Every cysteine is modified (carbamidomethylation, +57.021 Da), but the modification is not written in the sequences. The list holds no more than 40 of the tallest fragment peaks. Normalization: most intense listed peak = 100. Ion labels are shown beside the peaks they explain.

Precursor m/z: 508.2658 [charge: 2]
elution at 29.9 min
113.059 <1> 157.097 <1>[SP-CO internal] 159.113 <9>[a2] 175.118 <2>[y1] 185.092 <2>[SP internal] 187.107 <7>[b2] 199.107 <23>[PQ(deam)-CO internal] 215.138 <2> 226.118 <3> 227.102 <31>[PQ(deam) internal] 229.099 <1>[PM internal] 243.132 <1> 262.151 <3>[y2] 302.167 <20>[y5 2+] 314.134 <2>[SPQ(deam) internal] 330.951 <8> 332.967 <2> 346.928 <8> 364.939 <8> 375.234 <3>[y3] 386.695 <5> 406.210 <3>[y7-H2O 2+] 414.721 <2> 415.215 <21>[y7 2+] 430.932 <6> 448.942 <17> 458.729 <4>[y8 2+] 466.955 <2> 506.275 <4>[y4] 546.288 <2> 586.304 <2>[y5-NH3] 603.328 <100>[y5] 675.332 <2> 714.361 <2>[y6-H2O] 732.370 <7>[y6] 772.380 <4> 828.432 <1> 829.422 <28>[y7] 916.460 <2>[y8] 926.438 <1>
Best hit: VSPQ(deam)PMISR, probability 0.99
Modifications: deamidation on Q4
Calculated mass: 1014.5168 Da
Mass error: +0.2 ppm
Bonds covered: 8 of 8
Residues the ladder does not order: none

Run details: The sample comes from Homo sapiens. Peptides were generated by digestion with trypsin. The method of fragmentation was HCD.